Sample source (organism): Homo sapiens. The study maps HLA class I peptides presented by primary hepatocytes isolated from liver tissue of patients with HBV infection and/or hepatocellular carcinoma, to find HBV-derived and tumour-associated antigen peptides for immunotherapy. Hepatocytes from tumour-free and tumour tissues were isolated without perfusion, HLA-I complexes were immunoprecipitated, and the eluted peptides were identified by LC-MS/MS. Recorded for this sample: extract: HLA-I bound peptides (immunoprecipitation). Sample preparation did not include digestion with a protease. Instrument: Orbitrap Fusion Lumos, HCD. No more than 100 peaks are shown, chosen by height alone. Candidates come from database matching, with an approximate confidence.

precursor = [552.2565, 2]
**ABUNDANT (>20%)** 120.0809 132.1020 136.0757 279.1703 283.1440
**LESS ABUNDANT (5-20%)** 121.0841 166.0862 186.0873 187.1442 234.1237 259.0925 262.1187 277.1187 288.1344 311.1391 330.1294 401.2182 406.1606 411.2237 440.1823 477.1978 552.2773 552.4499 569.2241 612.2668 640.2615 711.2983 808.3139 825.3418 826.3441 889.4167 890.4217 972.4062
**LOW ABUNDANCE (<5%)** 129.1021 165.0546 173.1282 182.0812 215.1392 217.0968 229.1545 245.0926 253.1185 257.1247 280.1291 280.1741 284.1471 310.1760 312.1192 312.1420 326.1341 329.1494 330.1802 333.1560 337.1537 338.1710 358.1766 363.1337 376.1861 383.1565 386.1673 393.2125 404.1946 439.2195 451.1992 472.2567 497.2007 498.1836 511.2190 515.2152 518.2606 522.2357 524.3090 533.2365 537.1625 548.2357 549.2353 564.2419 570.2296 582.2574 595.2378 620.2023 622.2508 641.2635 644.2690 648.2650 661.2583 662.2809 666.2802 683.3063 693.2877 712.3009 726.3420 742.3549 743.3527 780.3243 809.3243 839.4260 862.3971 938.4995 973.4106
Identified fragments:
- 132.1020: y1
- 279.1703: y2
- 393.2125: y3
- 311.1391: b2
- 440.1823: b3
- 569.2241: b4
- 640.2615: b5
- 711.2983: b6
- 825.3418: b7
- 972.4062: b8
- 376.1861: y3-NH3
- 518.2606: y5-NH3
- 622.2508: b5-H2O
- 693.2877: b6-H2O
- 808.3139: b7-NH3
- 283.1440: a2
- 612.2668: a5
- 683.3063: a6
- 186.0873: AN internal
- 234.1237: NF-CO internal
- 257.1247: AAN internal
- 259.0925: EE internal
- 262.1187: NF internal
- 277.1187: FE internal
- 312.1192: EEA-H2O internal
- 330.1294: EEA internal
- 333.1560: ANF internal
- 386.1673: EAAN internal
- 404.1946: AANF internal
- 406.1606: FEE internal
- 477.1978: FEEA internal
- 120.0809: immonium F
- 136.0757: immonium Y
- 121.0841: immonium F+i
- 280.1741: y2+i
- 284.1471: a2+i
- 312.1420: b2+i
- 570.2296: b4+i
- 641.2635: b5+i
- 712.3009: b6+i
- 809.3243: b7-NH3+i
- 826.3441: b7+i
- 973.4106: b8+i
Likeliest peptide: YFEEAANFL
Confidence in the match: almost certain
Competing matches: n/a
Mods: none
Chemical formula: C53H70N10O16
Calculated monoisotopic mass: 1102.4971 Da
Intensity explained: 66%
Backbone bonds with an ion: 7 of 8
From protein: Bile acid-CoA:amino acid N-acyltransferase (BAAT, Q14032)
Location: 210-218
Taxon: Homo sapiens
Observed mass: 1102.498 Da